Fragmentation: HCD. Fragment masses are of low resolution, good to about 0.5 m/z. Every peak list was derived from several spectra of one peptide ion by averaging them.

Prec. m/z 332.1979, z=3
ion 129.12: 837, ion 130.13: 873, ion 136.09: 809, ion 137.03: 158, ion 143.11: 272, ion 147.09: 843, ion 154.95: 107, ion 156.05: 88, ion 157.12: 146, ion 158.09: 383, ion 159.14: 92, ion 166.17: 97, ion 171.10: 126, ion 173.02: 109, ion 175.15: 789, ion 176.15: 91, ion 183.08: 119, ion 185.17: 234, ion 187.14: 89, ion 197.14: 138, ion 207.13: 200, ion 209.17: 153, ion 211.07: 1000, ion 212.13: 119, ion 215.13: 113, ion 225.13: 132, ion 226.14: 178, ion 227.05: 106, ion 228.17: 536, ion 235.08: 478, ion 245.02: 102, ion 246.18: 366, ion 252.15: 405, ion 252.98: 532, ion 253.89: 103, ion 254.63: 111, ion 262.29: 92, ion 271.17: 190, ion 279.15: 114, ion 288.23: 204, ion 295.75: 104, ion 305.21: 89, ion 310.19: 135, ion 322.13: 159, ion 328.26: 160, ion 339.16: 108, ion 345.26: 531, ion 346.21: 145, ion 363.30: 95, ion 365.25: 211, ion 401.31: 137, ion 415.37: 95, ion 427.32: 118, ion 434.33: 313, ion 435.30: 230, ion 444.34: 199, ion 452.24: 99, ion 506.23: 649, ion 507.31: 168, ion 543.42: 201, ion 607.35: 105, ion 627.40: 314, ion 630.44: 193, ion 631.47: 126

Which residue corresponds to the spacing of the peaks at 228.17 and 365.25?
Gap: 137.08 | Match: histidine (H) | Residue mass: 137.06

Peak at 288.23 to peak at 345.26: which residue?
The gap comes to 57.03. The residue that fits is glycine (G), residue mass 57.02.

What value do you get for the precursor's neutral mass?
(m/z − 1.00728) × 3 = 993.572 Da.

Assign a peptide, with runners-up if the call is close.
INHSVVGLR 99%

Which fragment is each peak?
y1+ 175.15, y2+ 288.23, y3+ 345.26, y4+ 444.34, y5+ 543.42, y6+ 630.44, b2+ 228.17, b3+ 365.25, b4+ 452.24, y1-H2O+ 157.12, y2-NH3+ 271.17, y3-NH3+ 328.26

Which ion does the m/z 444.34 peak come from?
m/z 444.34 represents y4+, namely the last 4 residues (VGLR), charge 1+.

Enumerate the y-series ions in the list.
y1, y2, y3, y4, y5 and y6.